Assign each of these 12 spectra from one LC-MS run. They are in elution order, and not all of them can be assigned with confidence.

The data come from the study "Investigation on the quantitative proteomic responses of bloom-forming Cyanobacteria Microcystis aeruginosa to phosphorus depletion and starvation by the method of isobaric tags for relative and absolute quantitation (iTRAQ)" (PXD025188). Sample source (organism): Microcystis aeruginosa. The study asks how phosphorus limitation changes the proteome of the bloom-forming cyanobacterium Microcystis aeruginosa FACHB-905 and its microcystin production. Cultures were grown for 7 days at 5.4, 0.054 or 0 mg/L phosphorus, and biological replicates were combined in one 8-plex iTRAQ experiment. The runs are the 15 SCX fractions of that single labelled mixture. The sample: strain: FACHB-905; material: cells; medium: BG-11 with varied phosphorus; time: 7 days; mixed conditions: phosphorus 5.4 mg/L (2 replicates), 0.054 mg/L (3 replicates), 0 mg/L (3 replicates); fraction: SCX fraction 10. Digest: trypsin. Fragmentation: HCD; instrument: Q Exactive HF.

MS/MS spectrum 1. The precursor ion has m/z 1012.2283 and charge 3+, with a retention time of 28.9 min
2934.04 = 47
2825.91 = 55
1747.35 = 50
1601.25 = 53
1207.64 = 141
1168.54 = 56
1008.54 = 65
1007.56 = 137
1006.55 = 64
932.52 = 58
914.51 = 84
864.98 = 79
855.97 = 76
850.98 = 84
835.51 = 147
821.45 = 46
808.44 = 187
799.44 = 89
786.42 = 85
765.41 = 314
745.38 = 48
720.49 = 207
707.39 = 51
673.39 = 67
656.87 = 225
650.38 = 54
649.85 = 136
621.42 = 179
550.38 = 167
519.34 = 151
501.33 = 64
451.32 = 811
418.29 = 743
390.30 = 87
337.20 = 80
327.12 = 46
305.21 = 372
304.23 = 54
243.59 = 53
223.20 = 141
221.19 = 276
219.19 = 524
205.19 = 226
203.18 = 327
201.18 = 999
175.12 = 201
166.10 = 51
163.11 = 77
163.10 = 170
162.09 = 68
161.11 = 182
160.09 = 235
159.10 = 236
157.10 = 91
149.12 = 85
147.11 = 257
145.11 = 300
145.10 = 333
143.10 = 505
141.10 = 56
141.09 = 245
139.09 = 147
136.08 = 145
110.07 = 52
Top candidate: [iTRAQ8plex]-ITMN[Deamidated]K[iTRAQ8plex]DTTTIVAEGN[Deamidated]DVAVK[iTRAQ8plex] [99%]
Order not shown by the fragments: K5-D6, A12-E13, G14-N15
Marked peaks: 451.32 -> y1, 418.29 -> b1, 305.21 -> whole tag, 765.41 -> b4, 656.87 -> b6++, 720.49 -> y4, 808.44 -> b9++, 621.42 -> y3, 550.38 -> y2, 519.34 -> b2, 835.51 -> y5, 1207.64 -> y9, 1007.56 -> y7, 799.44 -> b9-H2O++, 390.30 -> a1, 914.51 -> b11++, 864.98 -> b10++, 1006.55 -> p-NH3+++, 501.33 -> b2-H2O, 650.38 -> b3, 707.39 -> b7++

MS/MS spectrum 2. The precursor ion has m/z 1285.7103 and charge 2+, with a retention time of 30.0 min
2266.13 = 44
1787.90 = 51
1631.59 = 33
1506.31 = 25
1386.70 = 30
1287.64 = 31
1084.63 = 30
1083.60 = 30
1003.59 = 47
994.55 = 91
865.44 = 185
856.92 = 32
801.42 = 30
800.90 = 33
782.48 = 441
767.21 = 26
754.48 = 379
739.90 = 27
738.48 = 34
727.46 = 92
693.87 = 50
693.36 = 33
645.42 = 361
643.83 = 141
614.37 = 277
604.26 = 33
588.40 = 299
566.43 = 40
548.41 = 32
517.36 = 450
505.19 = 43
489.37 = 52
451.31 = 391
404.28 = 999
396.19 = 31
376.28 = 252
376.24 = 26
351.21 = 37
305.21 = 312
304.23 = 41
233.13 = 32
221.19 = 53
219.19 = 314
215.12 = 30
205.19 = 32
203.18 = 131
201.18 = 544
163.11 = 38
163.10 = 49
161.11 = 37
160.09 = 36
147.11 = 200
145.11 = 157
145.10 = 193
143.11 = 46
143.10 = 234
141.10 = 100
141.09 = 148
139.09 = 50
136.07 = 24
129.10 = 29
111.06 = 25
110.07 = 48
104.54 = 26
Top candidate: [iTRAQ8plex]-VIAGHPDYEVTGGEIIYK[iTRAQ8plex] picked at isotope +1 [99%]
Order not shown by the fragments: P6-D7, Y8-E9, T11-G13
Marked peaks: 404.28 -> b1, 517.36 -> b2, 782.48 -> b5, 451.31 -> y1, 754.48 -> a5, 645.42 -> b4, 305.21 -> whole tag, 588.40 -> b3, 614.37 -> y2, 376.28 -> a1, 865.44 -> b14++, 643.83 -> b9++, 727.46 -> y3, 994.55 -> b7, 489.37 -> a2, 1787.90 -> y13, 693.87 -> b10++ isotope, 110.07 -> Imm-H, 800.90 -> b13++, 604.26 -> PDYEV internal, 693.36 -> b10++, 136.07 -> Imm-Y

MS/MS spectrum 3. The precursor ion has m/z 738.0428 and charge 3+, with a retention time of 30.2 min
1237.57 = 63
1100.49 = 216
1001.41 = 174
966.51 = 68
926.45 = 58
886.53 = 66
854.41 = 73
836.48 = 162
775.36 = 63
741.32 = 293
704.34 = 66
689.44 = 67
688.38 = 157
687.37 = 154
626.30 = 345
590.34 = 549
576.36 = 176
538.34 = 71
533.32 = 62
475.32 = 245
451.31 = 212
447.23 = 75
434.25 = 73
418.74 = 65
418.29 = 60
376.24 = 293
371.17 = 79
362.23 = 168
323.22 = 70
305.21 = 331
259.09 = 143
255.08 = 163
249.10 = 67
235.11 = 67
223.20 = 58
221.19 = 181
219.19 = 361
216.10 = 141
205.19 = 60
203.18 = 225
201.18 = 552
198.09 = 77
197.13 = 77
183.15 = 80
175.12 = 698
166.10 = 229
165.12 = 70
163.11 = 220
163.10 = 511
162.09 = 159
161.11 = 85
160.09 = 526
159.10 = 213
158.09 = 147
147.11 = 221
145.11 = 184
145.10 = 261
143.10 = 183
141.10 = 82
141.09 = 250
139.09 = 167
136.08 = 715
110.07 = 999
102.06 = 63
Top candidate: [iTRAQ8plex]-AVDFVAGGTYAIDGHQER picked at isotope +2 [90%]
Order not shown by the fragments: F4-V5, A6-A11, G14-E17
Marked peaks: 110.07 -> Imm-H, 136.08 -> Imm-Y, 175.12 -> y1, 590.34 -> b3, 626.30 -> y5, 305.21 -> whole tag, 741.32 -> y6, 376.24 -> b1, 475.32 -> b2, 836.48 -> b5, 158.09 -> y1-NH3, 216.10 -> GGT internal, 371.17 -> y6++, 198.09 -> GGT-H2O internal, 854.41 -> y7, 102.06 -> Imm-E

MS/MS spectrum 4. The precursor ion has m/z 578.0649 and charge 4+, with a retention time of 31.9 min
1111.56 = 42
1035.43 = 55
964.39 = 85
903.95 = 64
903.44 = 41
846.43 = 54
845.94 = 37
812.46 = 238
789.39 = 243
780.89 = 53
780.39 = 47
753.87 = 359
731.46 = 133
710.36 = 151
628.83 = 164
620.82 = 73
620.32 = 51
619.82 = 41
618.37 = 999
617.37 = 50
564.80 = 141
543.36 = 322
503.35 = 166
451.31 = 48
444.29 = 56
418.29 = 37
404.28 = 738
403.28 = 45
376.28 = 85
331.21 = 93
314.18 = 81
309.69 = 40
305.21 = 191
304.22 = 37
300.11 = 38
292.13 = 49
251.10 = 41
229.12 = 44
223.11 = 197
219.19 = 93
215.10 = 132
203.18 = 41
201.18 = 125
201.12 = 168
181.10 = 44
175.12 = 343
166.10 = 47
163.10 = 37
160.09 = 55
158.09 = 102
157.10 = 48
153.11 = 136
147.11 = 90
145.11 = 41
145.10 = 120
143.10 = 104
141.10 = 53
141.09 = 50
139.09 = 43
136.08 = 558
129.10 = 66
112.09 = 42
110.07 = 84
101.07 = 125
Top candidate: [iTRAQ8plex]-VVDIASYQC[Carbamidomethyl]RPGDVIGVR picked at isotope +1 [99%]
Order not shown by the fragments: C9-R10, P11-D13, G16-V17
Marked peaks: 618.37 -> b3, 404.28 -> b1, 136.08 -> Imm-Y, 753.87 -> y13++, 175.12 -> y1, 543.36 -> y5, 789.39 -> y14++, 812.46 -> y8, 223.11 -> SY-CO internal, 305.21 -> whole tag, 201.12 -> DI-CO internal, 503.35 -> b2, 628.83 -> y11++, 710.36 -> y12++, 564.80 -> y10++, 731.46 -> b4, 215.10 -> VD internal, 101.07 -> Imm-Q, 158.09 -> y1-NH3, 331.21 -> y3, 376.28 -> a1, 314.18 -> y3-NH3, 620.82 -> y11-NH3++ isotope, 129.10 -> GV-CO internal, 444.29 -> y4, 780.89 -> y14-NH3++, 620.32 -> y11-NH3++, 292.13 -> YQ internal, 157.10 -> GV internal, 780.39 -> y14-H2O++, 229.12 -> DI internal, 112.09 -> Imm-R-NH3, 1111.56 -> y10-NH3, 251.10 -> SY internal, 903.44 -> y16++, 619.82 -> y11-H2O++, 845.94 -> y15++

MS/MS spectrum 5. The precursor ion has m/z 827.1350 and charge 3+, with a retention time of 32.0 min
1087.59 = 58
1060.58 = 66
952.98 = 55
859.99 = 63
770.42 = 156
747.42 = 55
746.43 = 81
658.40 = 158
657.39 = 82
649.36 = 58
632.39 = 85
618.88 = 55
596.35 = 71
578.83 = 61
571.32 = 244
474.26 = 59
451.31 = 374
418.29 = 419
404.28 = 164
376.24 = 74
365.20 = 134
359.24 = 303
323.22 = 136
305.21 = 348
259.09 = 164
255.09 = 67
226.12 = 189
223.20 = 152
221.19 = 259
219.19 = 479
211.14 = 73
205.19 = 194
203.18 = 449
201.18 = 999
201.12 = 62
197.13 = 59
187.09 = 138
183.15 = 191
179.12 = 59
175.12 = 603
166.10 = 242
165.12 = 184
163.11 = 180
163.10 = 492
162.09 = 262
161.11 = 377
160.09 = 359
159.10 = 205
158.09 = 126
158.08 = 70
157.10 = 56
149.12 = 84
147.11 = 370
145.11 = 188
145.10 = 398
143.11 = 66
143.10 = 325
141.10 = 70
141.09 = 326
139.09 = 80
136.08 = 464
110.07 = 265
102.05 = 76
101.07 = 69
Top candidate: [iTRAQ8plex]-IVDN[Deamidated]AIELDSTK[iTRAQ8plex]PN[Deamidated]ALR [65%]; else [iTRAQ8plex]-IVDNAIELDSTK[iTRAQ8plex]PN[Deamidated]ALR picked at isotope +1 [25%]
Marked peaks (top candidate): 175.12 -> y1, 418.29 -> b1, 359.24 -> y3, 571.32 -> y5, 158.09 -> y1-NH3, 632.39 -> b3, 102.05 -> Imm-E, 596.35 -> y8++, 1060.58 -> b7, 474.26 -> y4, 1087.59 -> b15-H2O++, 747.42 -> b4

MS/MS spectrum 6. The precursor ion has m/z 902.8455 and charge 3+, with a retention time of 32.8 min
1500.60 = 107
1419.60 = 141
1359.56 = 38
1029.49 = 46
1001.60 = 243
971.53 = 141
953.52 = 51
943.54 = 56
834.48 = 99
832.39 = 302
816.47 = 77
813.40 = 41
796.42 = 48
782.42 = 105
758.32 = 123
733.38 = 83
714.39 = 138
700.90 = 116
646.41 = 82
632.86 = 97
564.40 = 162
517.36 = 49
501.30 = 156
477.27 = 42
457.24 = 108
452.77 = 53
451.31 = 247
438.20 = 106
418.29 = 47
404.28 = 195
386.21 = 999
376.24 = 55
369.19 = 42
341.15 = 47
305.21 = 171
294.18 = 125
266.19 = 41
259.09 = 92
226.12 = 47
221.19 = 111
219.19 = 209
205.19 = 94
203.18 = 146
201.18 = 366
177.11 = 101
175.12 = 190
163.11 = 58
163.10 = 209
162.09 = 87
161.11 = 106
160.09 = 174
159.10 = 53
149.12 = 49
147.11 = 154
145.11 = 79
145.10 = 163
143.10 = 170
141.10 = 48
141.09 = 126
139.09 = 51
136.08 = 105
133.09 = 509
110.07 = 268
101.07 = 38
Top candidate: [iTRAQ8plex]-VLETSHPPVYYLPPQDIK[iTRAQ8plex] picked at isotope +2 [99%]
Order not shown by the fragments: T4-S5, P7-V9, Y11-L12, P14-D16
Marked peaks: 110.07 -> Imm-H, 451.31 -> y1, 1001.60 -> y6, 404.28 -> b1, 305.21 -> whole tag, 564.40 -> y2, 501.30 -> y6++, 971.53 -> b6, 714.39 -> b10++, 294.18 -> PPV internal, 457.24 -> PPVY internal, 438.20 -> PPQD internal, 136.08 -> Imm-Y, 834.48 -> b5, 632.86 -> b9++, 733.38 -> PPVYYL internal, 646.41 -> b3, 816.47 -> b5-H2O, 943.54 -> a6, 452.77 -> y5++, 953.52 -> b6-H2O, 517.36 -> b2, 341.15 -> PQD internal, 477.27 -> b6-H2O++, 101.07 -> Imm-Q

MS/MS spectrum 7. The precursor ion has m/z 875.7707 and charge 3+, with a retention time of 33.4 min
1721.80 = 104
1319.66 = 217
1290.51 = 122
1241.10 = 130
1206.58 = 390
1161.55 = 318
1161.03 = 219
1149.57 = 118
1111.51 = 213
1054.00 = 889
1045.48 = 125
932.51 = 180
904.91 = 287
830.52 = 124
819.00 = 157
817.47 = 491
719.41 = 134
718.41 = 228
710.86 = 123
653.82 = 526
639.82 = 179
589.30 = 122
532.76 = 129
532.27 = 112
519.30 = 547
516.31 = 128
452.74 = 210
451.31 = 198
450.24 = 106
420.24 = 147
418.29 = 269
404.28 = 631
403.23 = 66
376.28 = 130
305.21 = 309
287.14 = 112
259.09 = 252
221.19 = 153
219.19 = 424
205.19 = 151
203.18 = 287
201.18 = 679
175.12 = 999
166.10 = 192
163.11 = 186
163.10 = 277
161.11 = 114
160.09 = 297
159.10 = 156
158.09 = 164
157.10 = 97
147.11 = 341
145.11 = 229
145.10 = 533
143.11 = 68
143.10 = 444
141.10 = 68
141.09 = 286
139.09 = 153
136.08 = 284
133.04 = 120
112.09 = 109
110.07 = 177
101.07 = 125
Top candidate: [iTRAQ8plex]-VN[Deamidated]NRDC[Carbamidomethyl]LEIGGC[Carbamidomethyl]DVTTLVER [99%]
Order not shown by the fragments: N3-D5, G11-C12, V18-E19
Marked peaks: 175.12 -> y1, 1054.00 -> y18++, 404.28 -> b1, 519.30 -> b2, 653.82 -> b8++, 817.47 -> y7, 1206.58 -> y11, 904.91 -> b13++, 718.41 -> y6, 1319.66 -> y12, 1111.51 -> y19++, 452.74 -> b5++, 932.51 -> y8, 158.09 -> y1-NH3, 376.28 -> a1, 532.76 -> b6++, 516.31 -> y4, 1045.48 -> y18-NH3++, 589.30 -> b7++, 133.04 -> Imm-C(cam), 1149.57 -> y10, 287.14 -> y2-NH3, 112.09 -> Imm-R-NH3, 1721.80 -> y15, 403.23 -> y3

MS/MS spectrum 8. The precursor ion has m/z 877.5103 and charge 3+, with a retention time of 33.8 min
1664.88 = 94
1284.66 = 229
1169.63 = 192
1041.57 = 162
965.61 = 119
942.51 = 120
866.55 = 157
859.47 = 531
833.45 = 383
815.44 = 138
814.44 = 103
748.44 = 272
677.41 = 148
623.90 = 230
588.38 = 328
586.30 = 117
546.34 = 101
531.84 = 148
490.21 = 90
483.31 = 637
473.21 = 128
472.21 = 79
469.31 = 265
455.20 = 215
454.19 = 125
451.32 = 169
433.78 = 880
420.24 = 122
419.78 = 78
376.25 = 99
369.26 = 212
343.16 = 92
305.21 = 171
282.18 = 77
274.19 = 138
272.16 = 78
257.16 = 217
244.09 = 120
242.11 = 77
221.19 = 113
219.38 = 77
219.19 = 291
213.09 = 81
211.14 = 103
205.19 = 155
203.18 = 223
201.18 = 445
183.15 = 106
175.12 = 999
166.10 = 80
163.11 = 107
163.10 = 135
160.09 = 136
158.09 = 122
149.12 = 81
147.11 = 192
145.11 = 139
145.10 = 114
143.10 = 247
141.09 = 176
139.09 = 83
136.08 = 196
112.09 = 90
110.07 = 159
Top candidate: [iTRAQ8plex]-K[iTRAQ8plex]EVPLAVN[Deamidated]QVQYSLLYR picked at isotope +1 [85%]
Order not shown by the fragments: Y12-Y16
Marked peaks: 175.12 -> y1, 433.78 -> b2++, 483.31 -> b3++, 588.38 -> b5++, 623.90 -> b6++, 1284.66 -> y10, 369.26 -> b1++, 136.08 -> Imm-Y, 1169.63 -> y9, 305.21 -> whole tag, 1041.57 -> y8, 866.55 -> b2, 531.84 -> b4++, 815.44 -> y6 isotope, 158.09 -> y1-NH3, 942.51 -> y7, 244.09 -> N[Deamidated]Q internal, 965.61 -> b3, 183.15 -> PL-CO internal, 211.14 -> PL internal, 814.44 -> y6, 1664.88 -> y14, 343.16 -> VN[Deamidated]Q internal, 112.09 -> Imm-R-NH3, 282.18 -> PLA internal

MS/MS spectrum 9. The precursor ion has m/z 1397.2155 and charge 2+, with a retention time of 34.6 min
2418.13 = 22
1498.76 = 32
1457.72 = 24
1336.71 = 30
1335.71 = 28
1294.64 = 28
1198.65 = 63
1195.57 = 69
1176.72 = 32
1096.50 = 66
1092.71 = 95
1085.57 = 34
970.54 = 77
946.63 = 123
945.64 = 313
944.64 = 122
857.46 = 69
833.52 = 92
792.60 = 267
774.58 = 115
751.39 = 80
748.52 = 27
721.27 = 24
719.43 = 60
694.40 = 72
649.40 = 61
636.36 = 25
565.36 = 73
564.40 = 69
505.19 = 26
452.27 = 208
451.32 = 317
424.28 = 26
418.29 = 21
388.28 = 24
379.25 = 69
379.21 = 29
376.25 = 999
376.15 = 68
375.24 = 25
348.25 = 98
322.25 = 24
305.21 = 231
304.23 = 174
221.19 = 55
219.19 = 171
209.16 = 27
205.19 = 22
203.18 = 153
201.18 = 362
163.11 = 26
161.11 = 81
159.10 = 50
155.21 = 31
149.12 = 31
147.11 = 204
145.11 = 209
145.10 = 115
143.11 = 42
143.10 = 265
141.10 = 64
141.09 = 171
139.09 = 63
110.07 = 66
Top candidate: [iTRAQ8plex]-APYDESEVVYHLDLYENK[iTRAQ8plex] picked at isotope +1 [99%]
Order not shown by the fragments: P2-Y3, E5-E7
Marked peaks: 376.25 -> b1, 451.32 -> y1, 305.21 -> whole tag, 348.25 -> a1, 751.39 -> b4, 970.54 -> y5, 565.36 -> y2, 694.40 -> y3, 857.46 -> y4, 1195.57 -> b8, 376.15 -> PYD internal, 110.07 -> Imm-H, 1096.50 -> b7, 1198.65 -> y7, 1085.57 -> y6, 1498.76 -> y9, 1336.71 -> y8 isotope, 1294.64 -> b9, 1335.71 -> y8, 505.19 -> PYDE internal, 636.36 -> b3

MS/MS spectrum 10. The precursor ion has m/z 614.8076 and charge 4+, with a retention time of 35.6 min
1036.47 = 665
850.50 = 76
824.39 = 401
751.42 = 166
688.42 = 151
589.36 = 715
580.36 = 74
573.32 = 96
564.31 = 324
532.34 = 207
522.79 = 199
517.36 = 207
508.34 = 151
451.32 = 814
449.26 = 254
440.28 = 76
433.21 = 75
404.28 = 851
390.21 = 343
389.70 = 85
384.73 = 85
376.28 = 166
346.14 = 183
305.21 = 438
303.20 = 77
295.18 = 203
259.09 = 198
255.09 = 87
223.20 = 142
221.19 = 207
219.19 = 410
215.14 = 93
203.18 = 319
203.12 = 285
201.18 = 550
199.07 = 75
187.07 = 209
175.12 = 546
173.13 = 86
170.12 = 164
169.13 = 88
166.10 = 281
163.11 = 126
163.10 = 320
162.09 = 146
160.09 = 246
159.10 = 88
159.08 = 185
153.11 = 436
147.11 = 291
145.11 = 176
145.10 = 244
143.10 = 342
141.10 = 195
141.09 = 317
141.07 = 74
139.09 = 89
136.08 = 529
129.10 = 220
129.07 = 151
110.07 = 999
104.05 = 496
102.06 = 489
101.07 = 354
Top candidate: [iTRAQ8plex]-VQGVMVDFTHPDGVYDNTR picked at isotope +2 [90%]
Order not shown by the fragments: M5-H10, P11-D12, G13-D16, N17-T18
Marked peaks: 110.07 -> Imm-H, 404.28 -> b1, 589.36 -> b3, 1036.47 -> y9, 175.12 -> y1, 136.08 -> Imm-Y, 104.05 -> Imm-M, 824.39 -> y7, 101.07 -> Imm-Q, 390.21 -> y3, 532.34 -> b2, 346.14 -> MVD internal, 376.28 -> a1, 688.42 -> b4

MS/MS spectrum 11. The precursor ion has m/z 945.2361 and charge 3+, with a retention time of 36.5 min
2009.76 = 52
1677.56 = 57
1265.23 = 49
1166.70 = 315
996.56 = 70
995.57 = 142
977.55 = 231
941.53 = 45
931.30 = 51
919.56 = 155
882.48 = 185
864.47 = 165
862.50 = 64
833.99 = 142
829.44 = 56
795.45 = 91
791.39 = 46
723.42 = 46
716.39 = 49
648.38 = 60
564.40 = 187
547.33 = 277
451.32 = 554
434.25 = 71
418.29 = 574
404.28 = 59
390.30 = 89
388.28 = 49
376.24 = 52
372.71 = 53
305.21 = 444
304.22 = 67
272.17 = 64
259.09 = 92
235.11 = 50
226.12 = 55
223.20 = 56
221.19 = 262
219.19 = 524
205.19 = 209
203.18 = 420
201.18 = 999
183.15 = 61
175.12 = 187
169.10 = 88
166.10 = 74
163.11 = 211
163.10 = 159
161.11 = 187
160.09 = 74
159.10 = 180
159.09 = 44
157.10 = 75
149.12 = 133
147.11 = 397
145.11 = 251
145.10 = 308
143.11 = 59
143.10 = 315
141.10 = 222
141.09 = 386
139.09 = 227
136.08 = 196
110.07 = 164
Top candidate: [iTRAQ8plex]-IETFSLPAAK[iTRAQ8plex]PITYQLK[iTRAQ8plex] picked at isotope +1 [99%]
Order not shown by the fragments: P7-K10, P11-Q15
Marked peaks: 418.29 -> b1, 451.32 -> y1, 1166.70 -> y7, 547.33 -> b2, 977.55 -> b6-H2O, 136.08 -> Imm-Y, 564.40 -> y2, 882.48 -> b5, 864.47 -> b5-H2O, 919.56 -> y11++, 995.57 -> b6, 833.99 -> b10++, 795.45 -> b4, 390.30 -> a1, 648.38 -> b3

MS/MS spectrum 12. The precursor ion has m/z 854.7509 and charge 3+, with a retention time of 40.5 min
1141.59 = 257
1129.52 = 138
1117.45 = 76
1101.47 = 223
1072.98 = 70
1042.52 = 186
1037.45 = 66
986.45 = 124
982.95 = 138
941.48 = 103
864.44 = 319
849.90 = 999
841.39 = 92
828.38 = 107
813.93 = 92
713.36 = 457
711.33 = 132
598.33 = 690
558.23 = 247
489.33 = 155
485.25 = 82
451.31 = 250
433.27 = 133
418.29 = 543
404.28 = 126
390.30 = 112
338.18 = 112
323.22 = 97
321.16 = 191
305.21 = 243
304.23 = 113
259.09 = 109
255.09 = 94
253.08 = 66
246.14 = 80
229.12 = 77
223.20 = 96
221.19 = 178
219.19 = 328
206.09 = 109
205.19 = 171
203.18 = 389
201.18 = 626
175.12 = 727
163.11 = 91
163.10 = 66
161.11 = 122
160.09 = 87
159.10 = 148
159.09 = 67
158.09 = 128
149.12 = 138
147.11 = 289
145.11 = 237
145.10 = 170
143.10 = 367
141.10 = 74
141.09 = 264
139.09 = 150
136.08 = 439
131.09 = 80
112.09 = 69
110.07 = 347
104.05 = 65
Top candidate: [iTRAQ8plex]-LAYDD[Dehydrated]GRDNDVTIDDLFYR [45%]; else [iTRAQ8plex]-LAYD[Dehydrated]DGRDNDVTIDDLFYR [45%]
Marked peaks (top candidate): 849.90 -> y14++, 175.12 -> y1, 598.33 -> y4, 418.29 -> b1, 713.36 -> y5, 136.08 -> Imm-Y, 864.44 -> b5, 1141.59 -> y9, 321.16 -> y2-NH3, 1042.52 -> y8, 489.33 -> b2, 982.95 -> b15++, 711.33 -> b10++, 158.09 -> y1-NH3, 390.30 -> a1, 338.18 -> y2, 828.38 -> y6, 941.48 -> y7, 841.39 -> y14-NH3++, 485.25 -> y3, 229.12 -> ID internal, 1072.98 -> y18++, 112.09 -> Imm-R-NH3, 1037.45 -> y17++